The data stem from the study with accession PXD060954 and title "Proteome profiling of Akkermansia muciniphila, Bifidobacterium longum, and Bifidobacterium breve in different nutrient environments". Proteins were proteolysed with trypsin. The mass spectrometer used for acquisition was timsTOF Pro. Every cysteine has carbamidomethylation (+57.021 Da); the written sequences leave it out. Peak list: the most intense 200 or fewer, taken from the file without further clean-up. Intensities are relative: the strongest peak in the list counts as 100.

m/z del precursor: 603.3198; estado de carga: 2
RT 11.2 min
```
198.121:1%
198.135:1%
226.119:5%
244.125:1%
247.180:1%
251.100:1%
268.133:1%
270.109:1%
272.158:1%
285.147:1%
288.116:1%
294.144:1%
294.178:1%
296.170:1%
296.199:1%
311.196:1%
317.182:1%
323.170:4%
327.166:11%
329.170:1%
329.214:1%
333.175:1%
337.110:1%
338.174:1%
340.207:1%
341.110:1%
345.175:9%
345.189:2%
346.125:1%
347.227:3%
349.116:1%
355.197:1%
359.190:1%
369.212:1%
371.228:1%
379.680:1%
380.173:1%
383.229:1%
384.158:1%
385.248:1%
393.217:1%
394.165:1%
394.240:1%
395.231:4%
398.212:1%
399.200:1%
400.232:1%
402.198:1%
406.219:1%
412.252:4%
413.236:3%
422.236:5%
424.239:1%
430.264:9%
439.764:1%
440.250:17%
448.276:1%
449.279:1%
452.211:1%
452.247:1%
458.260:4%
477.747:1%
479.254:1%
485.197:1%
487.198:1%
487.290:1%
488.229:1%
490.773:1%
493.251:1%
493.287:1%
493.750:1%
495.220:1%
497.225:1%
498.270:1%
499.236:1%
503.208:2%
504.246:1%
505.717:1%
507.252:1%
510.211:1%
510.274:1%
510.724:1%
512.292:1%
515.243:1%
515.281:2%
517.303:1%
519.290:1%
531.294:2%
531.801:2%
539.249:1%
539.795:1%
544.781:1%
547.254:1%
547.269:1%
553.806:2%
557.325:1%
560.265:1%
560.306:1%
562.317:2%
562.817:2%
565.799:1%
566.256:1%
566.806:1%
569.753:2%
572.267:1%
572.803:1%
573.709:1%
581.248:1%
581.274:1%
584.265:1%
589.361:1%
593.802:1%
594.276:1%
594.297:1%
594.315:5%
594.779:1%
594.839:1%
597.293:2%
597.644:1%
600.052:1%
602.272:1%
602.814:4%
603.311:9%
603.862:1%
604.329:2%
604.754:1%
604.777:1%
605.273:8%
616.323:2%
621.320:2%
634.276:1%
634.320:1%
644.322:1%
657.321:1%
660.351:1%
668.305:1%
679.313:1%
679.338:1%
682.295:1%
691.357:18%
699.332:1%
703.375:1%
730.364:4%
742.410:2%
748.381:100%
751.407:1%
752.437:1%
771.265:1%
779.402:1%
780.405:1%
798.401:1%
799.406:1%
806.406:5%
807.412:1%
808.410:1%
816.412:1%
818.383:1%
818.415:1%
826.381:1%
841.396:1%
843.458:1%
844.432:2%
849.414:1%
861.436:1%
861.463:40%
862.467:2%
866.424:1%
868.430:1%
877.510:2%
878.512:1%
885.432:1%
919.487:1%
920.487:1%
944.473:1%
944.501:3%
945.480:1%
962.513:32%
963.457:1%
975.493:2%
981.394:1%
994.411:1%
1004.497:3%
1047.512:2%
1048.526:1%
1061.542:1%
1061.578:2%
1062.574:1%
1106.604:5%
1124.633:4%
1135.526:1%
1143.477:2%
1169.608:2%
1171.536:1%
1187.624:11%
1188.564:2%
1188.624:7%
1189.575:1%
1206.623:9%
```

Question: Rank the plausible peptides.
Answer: GSVTLGENTTVK [very high]

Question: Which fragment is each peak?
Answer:
347.227	y3
448.276	y4
562.317	y5
691.357	y6
748.381	y7
861.463	y8
962.513	y9
1061.578	y10
531.294	y10^2
244.125	b3
345.175	b4
458.260	b5
515.281	b6
644.322	b7
329.214	y3-H2O
430.264	y4-H2O
730.364	y7-H2O
843.458	y8-H2O
844.432	y8-NH3
944.501	y9-H2O
565.799	y11-H2O^2
226.119	b3-H2O
327.166	b4-H2O
440.250	b5-H2O
841.396	b9-H2O
317.182	a4
616.323	a7
594.315	p-H2O^2
272.158	int. TLG
371.228	int. VTLG
531.801	y10^2 13C
862.467	y8 13C
1062.574	y10 13C

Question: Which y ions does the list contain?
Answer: y3, y4, y5, y6, y7, y8, y9 and y10.

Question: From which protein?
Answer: Outer membrane autotransporter barrel domain protein (Amuc_0687, B2UPY9), residues 339 to 350.